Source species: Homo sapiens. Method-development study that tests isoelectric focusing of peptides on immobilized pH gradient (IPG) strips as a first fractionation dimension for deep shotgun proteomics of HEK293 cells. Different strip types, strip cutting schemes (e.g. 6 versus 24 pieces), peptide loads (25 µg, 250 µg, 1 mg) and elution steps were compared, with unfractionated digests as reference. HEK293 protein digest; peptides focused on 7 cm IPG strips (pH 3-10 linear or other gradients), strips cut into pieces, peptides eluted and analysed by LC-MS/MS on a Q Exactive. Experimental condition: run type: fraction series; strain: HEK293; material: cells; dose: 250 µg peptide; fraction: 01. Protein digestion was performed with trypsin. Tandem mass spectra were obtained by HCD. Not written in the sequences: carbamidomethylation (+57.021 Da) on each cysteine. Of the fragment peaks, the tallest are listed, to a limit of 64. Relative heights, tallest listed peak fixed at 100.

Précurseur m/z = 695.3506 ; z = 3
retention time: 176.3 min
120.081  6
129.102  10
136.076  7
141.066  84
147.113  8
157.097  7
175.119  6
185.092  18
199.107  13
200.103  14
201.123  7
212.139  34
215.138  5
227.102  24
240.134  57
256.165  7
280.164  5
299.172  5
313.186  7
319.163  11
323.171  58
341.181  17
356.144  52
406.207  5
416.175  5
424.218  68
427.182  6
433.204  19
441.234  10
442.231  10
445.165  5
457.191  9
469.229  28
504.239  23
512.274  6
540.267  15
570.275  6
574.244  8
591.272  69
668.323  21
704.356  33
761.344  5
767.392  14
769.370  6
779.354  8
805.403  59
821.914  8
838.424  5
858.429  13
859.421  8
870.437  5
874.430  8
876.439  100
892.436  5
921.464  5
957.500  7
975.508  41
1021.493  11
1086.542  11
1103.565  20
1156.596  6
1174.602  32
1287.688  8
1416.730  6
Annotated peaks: y(1)-H2O 129.10, b(1) 141.07, y(1) 147.11, int. TP 199.11, int. AQ 200.10, int. VT 201.12, a(2) 212.14, int. TI 215.14, int. PE 227.10, b(2) 240.13, int. AQV 299.17, a(3) 313.19, y(3) 319.16, b(3)-H2O 323.17, b(3) 341.18, int. PEE 356.14, y(4)-NH3 416.18, b(4)-H2O 424.22, y(4) 433.20, b(4) 442.23, int. TPEE 457.19, int. PEEI 469.23, y(5) 504.24, int. PEEIA 540.27, y(6)-NH3 574.24, y(6) 591.27, b(6) 668.32, y(7) 704.36, b(7)-H2O 779.35, y(8) 805.40, y(16) 2+ 821.91, y(9)-H2O 858.43, y(9)-NH3 859.42, y(9) 876.44, b(8)-H2O 892.44, y(10)-H2O 957.50, y(10) 975.51, y(11)-NH3 1086.54, y(11) 1103.57, y(12)-H2O 1156.60, y(12) 1174.60, y(13) 1287.69, y(14) 1416.73
Candidate peptides:
#1 (carb)-PVTTPEEIAQVATISANGDK (secure, 99%)
Modifications: carbamylation on the N-terminus | Formula: C88H146N24O34 | Theoretical neutral mass: 2083.0433 Da | Precursor mass error: -6.4 ppm | Intensity explained: 87% | Backbone bonds with an ion: 17 of 19 | From protein: 60 kDa heat shock protein, mitochondrial (HSPD1, P10809) | Order taken from the database: P5-E6, G18-D19